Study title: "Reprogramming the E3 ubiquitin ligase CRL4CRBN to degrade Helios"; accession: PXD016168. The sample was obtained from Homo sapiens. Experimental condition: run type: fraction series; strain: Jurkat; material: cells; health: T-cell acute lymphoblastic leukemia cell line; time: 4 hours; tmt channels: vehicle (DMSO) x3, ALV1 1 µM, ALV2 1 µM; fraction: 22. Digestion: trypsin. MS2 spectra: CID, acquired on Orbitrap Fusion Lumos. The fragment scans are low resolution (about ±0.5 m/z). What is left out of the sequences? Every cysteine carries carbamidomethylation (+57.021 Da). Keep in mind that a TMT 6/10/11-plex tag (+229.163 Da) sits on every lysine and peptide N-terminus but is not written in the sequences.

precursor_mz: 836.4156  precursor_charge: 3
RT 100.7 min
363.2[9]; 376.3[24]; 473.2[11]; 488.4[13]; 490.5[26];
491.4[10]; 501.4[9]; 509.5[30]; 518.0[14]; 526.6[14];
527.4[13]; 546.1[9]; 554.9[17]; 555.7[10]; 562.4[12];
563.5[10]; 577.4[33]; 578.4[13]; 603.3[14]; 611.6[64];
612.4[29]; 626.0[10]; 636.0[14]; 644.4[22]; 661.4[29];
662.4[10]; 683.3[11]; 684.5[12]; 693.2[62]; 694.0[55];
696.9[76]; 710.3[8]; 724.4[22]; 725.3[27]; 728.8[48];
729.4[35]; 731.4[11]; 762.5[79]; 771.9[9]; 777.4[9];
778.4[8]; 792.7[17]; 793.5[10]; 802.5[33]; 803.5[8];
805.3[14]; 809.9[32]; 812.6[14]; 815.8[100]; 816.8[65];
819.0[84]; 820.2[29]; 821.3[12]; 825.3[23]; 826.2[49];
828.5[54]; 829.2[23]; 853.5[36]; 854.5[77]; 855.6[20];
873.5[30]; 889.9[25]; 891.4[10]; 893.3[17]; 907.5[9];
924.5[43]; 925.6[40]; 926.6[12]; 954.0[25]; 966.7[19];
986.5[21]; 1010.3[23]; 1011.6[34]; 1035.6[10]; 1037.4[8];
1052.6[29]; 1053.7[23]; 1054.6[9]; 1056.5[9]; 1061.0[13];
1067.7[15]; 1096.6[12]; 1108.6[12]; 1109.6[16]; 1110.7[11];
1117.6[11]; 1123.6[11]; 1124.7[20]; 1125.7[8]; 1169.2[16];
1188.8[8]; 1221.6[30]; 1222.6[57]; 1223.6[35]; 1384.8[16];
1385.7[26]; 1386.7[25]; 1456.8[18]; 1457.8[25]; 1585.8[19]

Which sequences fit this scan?
VYVADNCGLYAQAEM[Oxidation]SNK, probability 99%

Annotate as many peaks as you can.
376.3  y1
490.5  y2
491.4  y2 M+1
562.4  y8^2
577.4  y3
578.4  y3 M+1
611.6  b9^2
693.2  b10^2
724.4  y4
728.8  y11^2 or b11^2
777.4  b5
792.7  b12^2
819.0  b13-18^2
853.5  y5
873.5  b6-18
891.4  b6
907.5  y6-17
924.5  y6
1052.6  y7
1053.7  y7 M+1
1108.6  b8
1123.6  y8
1221.6  b9
1384.8  b10
1456.8  y11

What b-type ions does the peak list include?
b5, b6, b8, b9, b10 and b12.

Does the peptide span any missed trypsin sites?
No.

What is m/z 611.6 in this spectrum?
It is b9^2 at m/z 611.6: the first 9 residues (VYVADNCGL), charge 2+.